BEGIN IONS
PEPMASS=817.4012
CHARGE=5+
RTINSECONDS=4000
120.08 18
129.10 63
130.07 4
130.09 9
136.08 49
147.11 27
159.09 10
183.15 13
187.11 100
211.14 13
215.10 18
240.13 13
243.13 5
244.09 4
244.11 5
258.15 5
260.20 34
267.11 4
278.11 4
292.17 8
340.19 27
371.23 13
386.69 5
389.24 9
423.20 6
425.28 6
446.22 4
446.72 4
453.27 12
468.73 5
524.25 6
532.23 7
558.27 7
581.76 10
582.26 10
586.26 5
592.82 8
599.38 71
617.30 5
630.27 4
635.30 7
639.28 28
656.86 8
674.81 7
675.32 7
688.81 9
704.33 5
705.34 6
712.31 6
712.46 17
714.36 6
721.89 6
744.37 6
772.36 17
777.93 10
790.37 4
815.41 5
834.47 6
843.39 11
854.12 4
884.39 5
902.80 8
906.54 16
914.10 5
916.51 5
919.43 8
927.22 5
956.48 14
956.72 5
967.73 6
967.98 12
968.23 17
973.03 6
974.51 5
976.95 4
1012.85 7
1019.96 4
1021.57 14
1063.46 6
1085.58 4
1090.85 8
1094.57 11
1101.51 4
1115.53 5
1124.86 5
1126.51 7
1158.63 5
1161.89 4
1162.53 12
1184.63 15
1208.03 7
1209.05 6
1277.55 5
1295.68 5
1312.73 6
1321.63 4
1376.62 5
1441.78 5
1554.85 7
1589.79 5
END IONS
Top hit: DVYKEHFQDDVFN[Deamidated]EKGWNYILEKYDGHLPIEIK, 80%; or DVYKEHFQDDVFNEKGWNYILEKYDGHLPIEIK with an M+1 precursor, 20%
The 1 Da shift has two readings: isotope or deamidation.
Species: Homo sapiens | Precursor neutral mass: 4081.970 Da
Fragment ions for the first candidate: 120.08 -> immonium F | 129.10 -> y1-H2O | 130.09 -> y1-NH3 | 136.08 -> immonium Y | 147.11 -> y1 | 159.09 -> immonium W | 183.15 -> LP-CO internal | 187.11 -> a2 | 211.14 -> LP internal | 215.10 -> b2 | 240.13 -> KE-H2O internal | 243.13 -> LE internal | 244.09 -> QD internal | 244.11 -> GW internal | 258.15 -> KE internal | 260.20 -> y2 | 267.11 -> EH internal | 278.11 -> NY internal | 292.17 -> YK internal | 340.19 -> PIE internal | 371.23 -> y3-H2O | 386.69 -> b6²⁺ | 389.24 -> y3 | 423.20 -> DGHL internal | 453.27 -> LPIE internal | 524.25 -> b8²⁺ | 558.27 -> YKEH internal | 581.76 -> b9²⁺ | 582.26 -> b9²⁺ isotope | 592.82 -> y10²⁺ | 599.38 -> y5 | 617.30 -> b5-H2O | 630.27 -> b10-H2O²⁺ | 635.30 -> b5 | 639.28 -> b10²⁺ | 656.86 -> y11²⁺ | 688.81 -> b11²⁺ | 712.46 -> y6 | 744.37 -> a6 | 772.36 -> b6 | 777.93 -> y13²⁺ | 834.47 -> y14²⁺ | 906.54 -> y8 | 919.43 -> b7 | 973.03 -> y16²⁺ | 976.95 -> b16²⁺ | 1012.85 -> y25³⁺ | 1021.57 -> y9 | 1085.58 -> y18-H2O²⁺ | 1094.57 -> y18²⁺ | 1158.63 -> y19²⁺ | 1162.53 -> b9 | 1184.63 -> y10 | 1277.55 -> b10 | 1312.73 -> y11 | 1376.62 -> b11 | 1441.78 -> y12 | 1554.85 -> y13

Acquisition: In terms of species, the sample is from Homo sapiens. Sample conditions: clinical group: histologically normal; time: fetal; material: ovary; extract: basic reversed-phase peptide fractionation; method: basic reversed-phase fractionation, LTQ Orbitrap Elite; fraction: 14. Protease: trypsin. Fragmentation type: HCD.